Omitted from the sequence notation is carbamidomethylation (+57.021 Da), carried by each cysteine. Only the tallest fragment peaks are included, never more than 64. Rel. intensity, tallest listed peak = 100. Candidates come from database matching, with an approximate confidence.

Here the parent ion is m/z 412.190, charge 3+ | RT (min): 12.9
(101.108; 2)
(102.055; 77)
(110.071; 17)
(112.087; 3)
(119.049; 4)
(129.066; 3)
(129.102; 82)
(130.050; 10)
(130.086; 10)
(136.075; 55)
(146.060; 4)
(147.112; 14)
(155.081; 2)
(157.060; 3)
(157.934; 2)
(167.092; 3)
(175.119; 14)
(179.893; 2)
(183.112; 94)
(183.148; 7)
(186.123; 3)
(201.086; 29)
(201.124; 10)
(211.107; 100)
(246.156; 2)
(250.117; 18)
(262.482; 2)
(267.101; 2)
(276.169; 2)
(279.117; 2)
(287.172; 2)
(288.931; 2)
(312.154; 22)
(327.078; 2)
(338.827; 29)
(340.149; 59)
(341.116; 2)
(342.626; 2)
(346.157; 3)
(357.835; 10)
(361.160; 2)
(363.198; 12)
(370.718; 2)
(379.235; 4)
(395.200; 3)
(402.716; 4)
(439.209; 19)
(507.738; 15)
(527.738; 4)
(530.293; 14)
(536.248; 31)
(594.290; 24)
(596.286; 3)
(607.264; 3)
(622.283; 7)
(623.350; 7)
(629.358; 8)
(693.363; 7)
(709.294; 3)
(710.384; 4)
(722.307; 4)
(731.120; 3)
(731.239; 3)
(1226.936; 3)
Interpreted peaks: 175.119 y1 | 276.169 y2 | 363.198 y3 | 607.264 y5 | 439.209 y7++ | 507.738 y8++ | 338.827 y8+++ | 536.248 y9++ | 357.835 y9+++ | 527.738 y9-NH3++ | 102.055 imm E | 110.071 imm H | 112.087 imm R-NH3 | 136.075 imm Y
Interpretation: YGHNREDSTR (confident, 99%)
Explained intensity: 32%
Cleavages seen: 7 of 9
Protein: G-protein coupled receptor-associated protein LMBRD2 (LMBRD2, Q68DH5)
Position in protein: 603-612
Protein's organism: Homo sapiens
Observed mass: 1233.548 Da

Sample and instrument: Species: Homo sapiens. The digestion used trypsin. Fragmentation method: HCD.